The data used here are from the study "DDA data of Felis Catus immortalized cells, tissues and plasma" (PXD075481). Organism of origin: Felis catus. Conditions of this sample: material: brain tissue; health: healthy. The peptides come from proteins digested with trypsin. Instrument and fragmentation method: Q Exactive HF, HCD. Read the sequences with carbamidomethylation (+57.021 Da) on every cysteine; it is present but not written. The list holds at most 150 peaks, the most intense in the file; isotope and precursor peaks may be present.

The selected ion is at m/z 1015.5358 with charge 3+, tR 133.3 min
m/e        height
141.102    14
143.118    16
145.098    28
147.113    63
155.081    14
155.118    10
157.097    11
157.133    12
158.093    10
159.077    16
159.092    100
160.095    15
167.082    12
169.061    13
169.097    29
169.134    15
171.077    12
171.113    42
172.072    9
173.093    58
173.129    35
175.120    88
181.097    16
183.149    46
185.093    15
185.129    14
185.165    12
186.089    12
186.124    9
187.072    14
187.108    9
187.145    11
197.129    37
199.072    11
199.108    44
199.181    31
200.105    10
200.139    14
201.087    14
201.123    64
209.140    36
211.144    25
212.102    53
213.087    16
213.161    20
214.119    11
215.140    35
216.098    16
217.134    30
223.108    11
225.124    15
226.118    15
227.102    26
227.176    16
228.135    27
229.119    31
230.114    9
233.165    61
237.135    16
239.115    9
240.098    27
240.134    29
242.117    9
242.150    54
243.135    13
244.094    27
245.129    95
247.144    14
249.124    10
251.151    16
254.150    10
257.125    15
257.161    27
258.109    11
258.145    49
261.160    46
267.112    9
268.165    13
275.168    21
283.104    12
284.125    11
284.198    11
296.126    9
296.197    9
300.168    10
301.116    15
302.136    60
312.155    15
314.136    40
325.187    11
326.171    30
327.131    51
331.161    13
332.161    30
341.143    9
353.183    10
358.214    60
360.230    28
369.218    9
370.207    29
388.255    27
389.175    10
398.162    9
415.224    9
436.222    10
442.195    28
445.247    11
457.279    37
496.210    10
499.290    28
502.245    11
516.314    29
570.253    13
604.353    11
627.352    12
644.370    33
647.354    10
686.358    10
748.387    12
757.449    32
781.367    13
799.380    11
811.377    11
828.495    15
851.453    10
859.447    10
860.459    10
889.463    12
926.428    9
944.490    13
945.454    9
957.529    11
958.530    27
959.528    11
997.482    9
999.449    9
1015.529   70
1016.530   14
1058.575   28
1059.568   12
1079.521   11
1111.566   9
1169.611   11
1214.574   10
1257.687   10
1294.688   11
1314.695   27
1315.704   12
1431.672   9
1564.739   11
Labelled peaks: 147.113 -> y1 +K, 275.168 -> y2 +Q, 388.255 -> y3 +L, 516.314 -> y4 +Q, 644.370 -> y5 +Q, 757.449 -> y6 +L, 828.495 -> y7 +A, 957.529 -> y8 +E, 1058.575 -> y9 +T, 1257.687 -> y11 +AQ, 1314.695 -> y12 +G, 173.093 -> b2 +TA, 302.136 -> b3 +E, 415.224 -> b4 +L, 502.245 -> b5 +S, 859.447 -> b8 +PFI, 958.530 -> b9 +V, 257.161 -> y2-H2O, 258.145 -> y2-NH3, 499.290 -> y4-NH3, 627.352 -> y5-NH3, 1169.611 -> y10-NH3, 155.081 -> b2-H2O, 284.125 -> b3-H2O, 145.098 -> a2, 1015.529 -> parent³⁺, 257.125 -> internal QGA, 296.126 -> internal PTD-H2O, 301.116 -> internal DQG, 314.136 -> internal PTD, 332.161 -> internal SPF, 358.214 -> internal PFI, 360.230 -> internal FIV, 370.207 -> internal LQQ, 442.195 -> internal PTDQ, 445.247 -> internal LSPF, 457.279 -> internal PFIV, 570.253 -> internal PTDQGA, 959.528 -> b9+i, 1315.704 -> y12+i
Assignment: TAELSPFIVFIAPTDQGAQTEALQQLQK
Probability: 90%
Modified residues: none
Molecular formula: C137H218N34O44
Monoisotopic mass: 3043.5866 Da
Mass error: -0.3 ppm
Intensity explained: 33%
From protein: 55 kDa erythrocyte membrane protein (MPP1, A0ABI7VTB0)
Taxon: Felis catus
Observed mass: 3043.586 Da